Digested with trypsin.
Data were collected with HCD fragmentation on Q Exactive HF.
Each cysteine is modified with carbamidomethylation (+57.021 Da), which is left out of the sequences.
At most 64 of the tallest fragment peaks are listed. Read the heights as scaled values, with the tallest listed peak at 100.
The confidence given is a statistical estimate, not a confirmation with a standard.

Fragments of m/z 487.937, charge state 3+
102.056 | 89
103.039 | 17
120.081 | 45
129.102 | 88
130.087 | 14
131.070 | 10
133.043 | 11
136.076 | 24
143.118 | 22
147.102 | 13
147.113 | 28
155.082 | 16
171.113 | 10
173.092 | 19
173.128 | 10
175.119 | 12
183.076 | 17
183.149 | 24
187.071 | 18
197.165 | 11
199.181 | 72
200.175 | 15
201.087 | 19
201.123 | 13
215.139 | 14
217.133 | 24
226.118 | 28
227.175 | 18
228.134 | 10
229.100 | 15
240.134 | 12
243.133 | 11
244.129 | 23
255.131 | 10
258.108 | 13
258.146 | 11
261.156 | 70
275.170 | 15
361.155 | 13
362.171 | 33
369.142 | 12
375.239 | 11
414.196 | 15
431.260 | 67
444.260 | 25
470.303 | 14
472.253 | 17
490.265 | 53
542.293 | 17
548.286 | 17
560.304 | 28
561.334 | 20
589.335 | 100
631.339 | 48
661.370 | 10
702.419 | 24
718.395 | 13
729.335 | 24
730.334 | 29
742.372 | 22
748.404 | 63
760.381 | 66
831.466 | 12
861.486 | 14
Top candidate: KVFDVIEAEGLNK
Posterior probability: 99%
Modified residues: none; Formula: C66H108N16O21; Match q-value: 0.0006; Precursor neutral mass: 1460.789 Da; Residues whose order the peaks leave open: K1-F3, G10-L11
Matched peaks:
b5: 589.335
immonium E: 102.056
y1-H2O: 129.102
y2: 261.156
y4: 431.260
y7: 760.381
b4: 490.265
y6: 631.339
immonium F: 120.081
internal VFD: 362.171
y5: 560.304
y1: 147.113
b6: 702.419
y2-NH3: 244.129
y7-H2O: 742.372
b4-H2O: 472.253
y5-H2O: 542.293
internal EGLN: 414.196
a2: 200.175
y1-NH3: 130.087
internal AEG: 258.108
b7: 831.466
b3: 375.239